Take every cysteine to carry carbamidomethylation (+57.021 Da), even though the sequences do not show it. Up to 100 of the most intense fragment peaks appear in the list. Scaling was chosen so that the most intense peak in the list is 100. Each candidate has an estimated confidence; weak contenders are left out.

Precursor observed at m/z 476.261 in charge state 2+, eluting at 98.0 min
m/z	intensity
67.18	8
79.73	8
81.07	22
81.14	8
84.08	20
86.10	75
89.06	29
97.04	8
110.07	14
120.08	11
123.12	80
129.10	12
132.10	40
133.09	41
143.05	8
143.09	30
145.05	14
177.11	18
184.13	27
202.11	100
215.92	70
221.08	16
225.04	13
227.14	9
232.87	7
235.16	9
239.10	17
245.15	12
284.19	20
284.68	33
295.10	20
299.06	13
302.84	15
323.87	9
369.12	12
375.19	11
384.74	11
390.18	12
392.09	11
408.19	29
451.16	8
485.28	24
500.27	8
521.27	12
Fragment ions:
y1: 132.10
b3: 408.19
b4: 521.27
b6++: 375.19
b3-H2O: 390.18
immonium L/I: 86.10
immonium H: 110.07
Interpretation: [Acetyl]-IDHILDAL - 55%
Neutral mass: 950.507 Da

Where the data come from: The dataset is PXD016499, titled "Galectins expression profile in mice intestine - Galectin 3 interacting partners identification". Organism: Mus musculus. Recorded for this sample: strain: C57BL/6; material: jejunum enterocytes. The proteins underwent trypsin digestion. Peptide fragmentation: HCD.